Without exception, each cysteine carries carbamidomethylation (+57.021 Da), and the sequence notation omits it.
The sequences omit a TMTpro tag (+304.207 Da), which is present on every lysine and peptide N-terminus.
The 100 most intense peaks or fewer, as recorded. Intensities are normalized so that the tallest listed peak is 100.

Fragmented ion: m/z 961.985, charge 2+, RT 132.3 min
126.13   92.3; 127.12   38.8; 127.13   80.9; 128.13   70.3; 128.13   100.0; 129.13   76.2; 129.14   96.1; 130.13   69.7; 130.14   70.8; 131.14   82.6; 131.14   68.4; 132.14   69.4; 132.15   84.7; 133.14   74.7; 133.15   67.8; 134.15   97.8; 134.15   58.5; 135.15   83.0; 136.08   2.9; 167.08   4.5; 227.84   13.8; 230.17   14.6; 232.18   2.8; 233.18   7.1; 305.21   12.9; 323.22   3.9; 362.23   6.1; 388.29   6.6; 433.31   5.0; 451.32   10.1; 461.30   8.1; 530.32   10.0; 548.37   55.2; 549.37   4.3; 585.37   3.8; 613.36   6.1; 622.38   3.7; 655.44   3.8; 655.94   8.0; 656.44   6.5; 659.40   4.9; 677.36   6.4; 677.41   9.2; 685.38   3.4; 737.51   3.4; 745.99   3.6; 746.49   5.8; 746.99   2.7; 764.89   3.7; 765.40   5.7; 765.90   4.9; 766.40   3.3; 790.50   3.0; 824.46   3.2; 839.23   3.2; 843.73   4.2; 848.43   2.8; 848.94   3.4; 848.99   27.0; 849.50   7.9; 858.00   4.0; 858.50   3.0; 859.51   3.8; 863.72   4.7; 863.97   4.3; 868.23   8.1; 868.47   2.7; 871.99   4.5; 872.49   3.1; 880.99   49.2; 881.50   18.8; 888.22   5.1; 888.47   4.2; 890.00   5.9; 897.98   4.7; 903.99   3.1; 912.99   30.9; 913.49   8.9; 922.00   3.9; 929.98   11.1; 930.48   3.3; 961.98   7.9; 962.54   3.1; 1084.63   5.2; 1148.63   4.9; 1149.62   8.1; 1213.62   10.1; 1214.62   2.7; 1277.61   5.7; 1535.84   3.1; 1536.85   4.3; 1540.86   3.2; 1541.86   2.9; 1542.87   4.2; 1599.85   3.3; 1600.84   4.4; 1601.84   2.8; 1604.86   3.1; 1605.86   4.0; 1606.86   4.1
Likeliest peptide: GVS(+79.97)M(+15.99)PNM(+15.99)LEPK
P(correct): 0.99
Next best: none in contention
Mods: phosphorylation on S3, oxidation on M4 and oxidation on M7 | Theoretical neutral mass: 1921.9540 Da | From protein: Actin-binding LIM protein 1 (ABLIM1, O14639) | Location: 704-714 | Measured neutral mass: 1921.955 Da | Order not shown by the fragments: S3-M4, P5-M7
What each peak is:
mz,ion
126.13,tag reporter
127.12,tag reporter
127.13,tag reporter
128.13,tag reporter
128.13,tag reporter
129.13,tag reporter
129.14,tag reporter
130.13,tag reporter
130.14,tag reporter
131.14,tag reporter
131.14,tag reporter
132.14,tag reporter
132.15,tag reporter
133.14,tag reporter
133.15,tag reporter
134.15,tag reporter
134.15,tag reporter
135.15,tag reporter
305.21,whole tag
362.23,b1
433.31,a2
451.32,y1
461.30,b2
530.32,b3-98
548.37,y2
549.37,y2 iso1
659.40,y3-18
677.36,b4-98
677.41,y3
790.50,y4
912.99,prec-98^2+
913.49,prec-98^2+ iso1
929.98,prec-64^2+
930.48,prec-64^2+ iso1
961.98,prec^2+
1084.63,y7-64
1148.63,y7
1277.61,b9-98

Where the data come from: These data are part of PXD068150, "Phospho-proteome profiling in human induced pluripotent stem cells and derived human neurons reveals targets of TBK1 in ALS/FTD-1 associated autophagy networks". Species sampled: Homo sapiens. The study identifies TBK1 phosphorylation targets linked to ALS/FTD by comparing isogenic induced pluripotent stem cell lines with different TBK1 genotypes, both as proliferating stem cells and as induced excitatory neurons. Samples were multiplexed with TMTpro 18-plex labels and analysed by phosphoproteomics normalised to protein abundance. Sample conditions: method: TMTpro 18-plex, Orbitrap HCD MS2. Proteins were subjected to digestion with trypsin. Fragmentation used: HCD.